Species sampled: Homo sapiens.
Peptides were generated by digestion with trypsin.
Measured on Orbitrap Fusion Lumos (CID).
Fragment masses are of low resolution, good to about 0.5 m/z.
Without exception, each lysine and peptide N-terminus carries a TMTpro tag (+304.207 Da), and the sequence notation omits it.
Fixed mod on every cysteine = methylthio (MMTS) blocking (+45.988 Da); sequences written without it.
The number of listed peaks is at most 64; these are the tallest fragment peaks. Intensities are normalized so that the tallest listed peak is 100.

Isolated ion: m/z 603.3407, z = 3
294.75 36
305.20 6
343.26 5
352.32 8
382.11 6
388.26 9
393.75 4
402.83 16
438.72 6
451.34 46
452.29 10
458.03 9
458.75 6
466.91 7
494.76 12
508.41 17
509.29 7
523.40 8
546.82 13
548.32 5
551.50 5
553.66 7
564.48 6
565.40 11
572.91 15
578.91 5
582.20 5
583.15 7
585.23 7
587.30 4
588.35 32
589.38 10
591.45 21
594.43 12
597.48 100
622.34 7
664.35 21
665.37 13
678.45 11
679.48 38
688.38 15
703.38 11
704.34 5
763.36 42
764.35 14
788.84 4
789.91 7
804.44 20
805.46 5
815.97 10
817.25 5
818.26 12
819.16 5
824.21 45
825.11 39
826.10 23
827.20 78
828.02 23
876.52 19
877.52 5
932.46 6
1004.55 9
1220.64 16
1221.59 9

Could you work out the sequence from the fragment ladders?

The precursor's neutral mass is 1807.000 Da, given m/z 603.3407 and charge 3+.

The y ladder begins at 19.018 (water plus a proton) and is read from the C-terminus:
y1 451.34: +432.32 = K(+304.21)
y2 588.35: +137.01 = H
y3 703.38: +115.03 = D
y4 804.44: +101.06 = T
y5 932.46: +128.02 = Q
Last y ion to MH+: 875.55 = a stretch of undetermined residues

The b series is read from the N-terminus and starts from a proton (1.007):
b ion 664.35: +663.34 = a stretch of undetermined residues
b ion 763.36: +99.01 = V
b ion 876.52: +113.16 = L/I
b ion 1004.55: +128.03 = Q
b ion 1220.64: +216.09 = possibly D + T, or E + S (order not shown)
From the last b ion to the whole peptide (MH+ - H2O): 569.36 = possibly H + K(+304.21) (order not shown)

From these steps alone: [663.34]VLQTDHK. Any L could be I.

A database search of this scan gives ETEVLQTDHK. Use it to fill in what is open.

663.34: [+304.2071]-ETE, 663.340 by calculation
Whole peptide: calculated 1806.997 Da, measured 1807.000.

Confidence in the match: 99%
Fragment ions:
451.34	y1
588.35	y2
294.75	y2(2+)
703.38	y3
352.32	y3(2+)
804.44	y4
402.83	y4(2+)
932.46	y5
466.91	y5(2+)
523.40	y6(2+)
572.91	y7(2+)
664.35	b3
763.36	b4
876.52	b5
438.72	b5(2+)
1004.55	b6
1220.64	b8
679.48	b9(2+)
597.48	precursor-H2O(3+)
452.29	y1 13C
589.38	y2 13C
704.34	y3 13C
764.35	b4 13C
805.46	y4 13C
877.52	b5 13C
1221.59	b8 13C